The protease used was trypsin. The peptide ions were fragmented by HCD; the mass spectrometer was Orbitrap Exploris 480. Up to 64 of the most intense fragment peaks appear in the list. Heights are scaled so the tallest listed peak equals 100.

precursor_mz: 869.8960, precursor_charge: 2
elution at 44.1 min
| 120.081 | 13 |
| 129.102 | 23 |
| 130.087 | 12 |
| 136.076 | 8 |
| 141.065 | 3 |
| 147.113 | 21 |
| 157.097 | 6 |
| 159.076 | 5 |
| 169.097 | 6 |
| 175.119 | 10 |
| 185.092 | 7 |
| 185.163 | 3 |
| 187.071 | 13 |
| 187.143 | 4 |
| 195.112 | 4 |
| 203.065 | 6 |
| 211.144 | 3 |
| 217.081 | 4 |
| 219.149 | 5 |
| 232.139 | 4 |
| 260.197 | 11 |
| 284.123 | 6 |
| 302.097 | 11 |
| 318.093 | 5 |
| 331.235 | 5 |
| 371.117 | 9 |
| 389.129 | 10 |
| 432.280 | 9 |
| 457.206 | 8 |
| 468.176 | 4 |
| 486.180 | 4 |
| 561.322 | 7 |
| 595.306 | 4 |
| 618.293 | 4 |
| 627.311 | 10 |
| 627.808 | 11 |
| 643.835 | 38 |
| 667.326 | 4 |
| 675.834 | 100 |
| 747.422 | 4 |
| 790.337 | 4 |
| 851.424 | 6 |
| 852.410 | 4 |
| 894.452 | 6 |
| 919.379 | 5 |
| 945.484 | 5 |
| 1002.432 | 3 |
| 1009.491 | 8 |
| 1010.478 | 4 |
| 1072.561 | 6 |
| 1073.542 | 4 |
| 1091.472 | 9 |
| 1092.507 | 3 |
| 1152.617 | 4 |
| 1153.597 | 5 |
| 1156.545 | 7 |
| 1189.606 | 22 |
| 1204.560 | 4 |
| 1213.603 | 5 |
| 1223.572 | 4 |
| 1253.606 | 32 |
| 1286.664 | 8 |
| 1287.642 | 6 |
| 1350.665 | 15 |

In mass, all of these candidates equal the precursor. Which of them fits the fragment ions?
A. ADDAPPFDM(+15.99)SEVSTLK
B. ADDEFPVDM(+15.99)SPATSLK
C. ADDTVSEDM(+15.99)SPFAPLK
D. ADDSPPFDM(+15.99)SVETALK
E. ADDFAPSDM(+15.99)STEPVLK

Option D: ADDSPPFDM(+15.99)SVETALK.

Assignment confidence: 0.99
Labelled peaks: 120.081 -> Imm-F | 129.102 -> y1-H2O | 130.087 -> y1-NH3 | 147.113 -> y1 | 157.097 -> int. SP-CO | 159.076 -> a2 | 185.092 -> int. SP | 187.071 -> b2 | 195.112 -> int. PP | 203.065 -> int. DS | 260.197 -> y2 | 302.097 -> b3 | 318.093 -> int. DDS | 331.235 -> y3 | 371.117 -> b4-H2O | 389.129 -> b4 | 432.280 -> y4 | 457.206 -> int. PPFD | 468.176 -> b5-H2O | 486.180 -> b5 | 561.322 -> y5 | 595.306 -> y11-CH4SO^2 | 618.293 -> y11-H2O^2 | 627.311 -> y11^2 | 627.808 -> y11^2+i | 643.835 -> y12-CH4SO^2 | 667.326 -> y12-NH3^2 | 675.834 -> y12^2 | 747.422 -> y7 | 894.452 -> y8 | 945.484 -> y9-CH4SO | 1009.491 -> y9 | 1156.545 -> y10 | 1189.606 -> y11-CH4SO | 1253.606 -> y11 | 1286.664 -> y12-CH4SO | 1350.665 -> y12